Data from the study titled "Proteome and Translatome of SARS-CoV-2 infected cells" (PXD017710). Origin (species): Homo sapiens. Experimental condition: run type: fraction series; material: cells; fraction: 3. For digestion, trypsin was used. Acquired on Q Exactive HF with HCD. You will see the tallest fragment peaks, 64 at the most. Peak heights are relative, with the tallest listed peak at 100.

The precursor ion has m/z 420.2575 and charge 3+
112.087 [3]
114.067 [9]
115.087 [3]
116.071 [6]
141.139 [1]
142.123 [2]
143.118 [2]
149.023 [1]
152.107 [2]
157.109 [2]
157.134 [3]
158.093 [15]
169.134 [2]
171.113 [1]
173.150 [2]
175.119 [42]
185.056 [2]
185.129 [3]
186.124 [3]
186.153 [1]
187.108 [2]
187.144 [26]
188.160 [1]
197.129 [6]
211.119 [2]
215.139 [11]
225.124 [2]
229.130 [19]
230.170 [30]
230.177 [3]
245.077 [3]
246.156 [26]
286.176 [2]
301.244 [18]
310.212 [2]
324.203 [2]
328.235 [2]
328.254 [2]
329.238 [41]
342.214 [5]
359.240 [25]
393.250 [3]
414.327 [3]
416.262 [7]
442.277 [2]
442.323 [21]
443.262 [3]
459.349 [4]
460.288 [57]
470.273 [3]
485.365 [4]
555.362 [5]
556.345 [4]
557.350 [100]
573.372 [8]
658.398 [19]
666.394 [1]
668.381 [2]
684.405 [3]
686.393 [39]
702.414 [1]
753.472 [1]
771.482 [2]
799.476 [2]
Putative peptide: (+229.16)-VLDELTLAR (confidence 0.99)
Matched intensity: 87%; Bond coverage: 8 of 8; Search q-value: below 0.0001; Residues the ladder does not order: none
Identified fragments:
112.087 [3] = R-NH3 immonium
114.067 [9] = ?
115.087 [3] = ?
116.071 [6] = ?
141.139 [1] = ?
142.123 [2] = ?
143.118 [2] = ?
149.023 [1] = ?
152.107 [2] = ?
157.109 [2] = y1-H2O
157.134 [3] = internal LA-CO
158.093 [15] = y1-NH3
169.134 [2] = ?
171.113 [1] = ?
173.150 [2] = ?
175.119 [42] = y1
185.056 [2] = ?
185.129 [3] = internal LA
186.124 [3] = ?
186.153 [1] = ?
187.108 [2] = ?
187.144 [26] = internal LT-CO
188.160 [1] = ?
197.129 [6] = internal LT-H2O
211.119 [2] = ?
215.139 [11] = internal LT
225.124 [2] = ?
229.130 [19] = y2-NH3
230.170 [30] = tag ion
230.177 [3] = ?
245.077 [3] = internal DE
246.156 [26] = y2
286.176 [2] = internal TLA
301.244 [18] = a1
310.212 [2] = ?
324.203 [2] = ?
328.235 [2] = ?
328.254 [2] = ?
329.238 [41] = b1
342.214 [5] = y3-NH3
359.240 [25] = y3
393.250 [3] = ?
414.327 [3] = a2
416.262 [7] = ?
442.277 [2] = y4-H2O
442.323 [21] = b2
443.262 [3] = y4-NH3
459.349 [4] = ?
460.288 [57] = y4
470.273 [3] = ?
485.365 [4] = ?
555.362 [5] = y5-H2O
556.345 [4] = y5-NH3
557.350 [100] = b3
573.372 [8] = y5
658.398 [19] = a4
666.394 [1] = ?
668.381 [2] = b4-H2O
684.405 [3] = y6-H2O
686.393 [39] = b4
702.414 [1] = y6
753.472 [1] = ?
771.482 [2] = a5
799.476 [2] = b5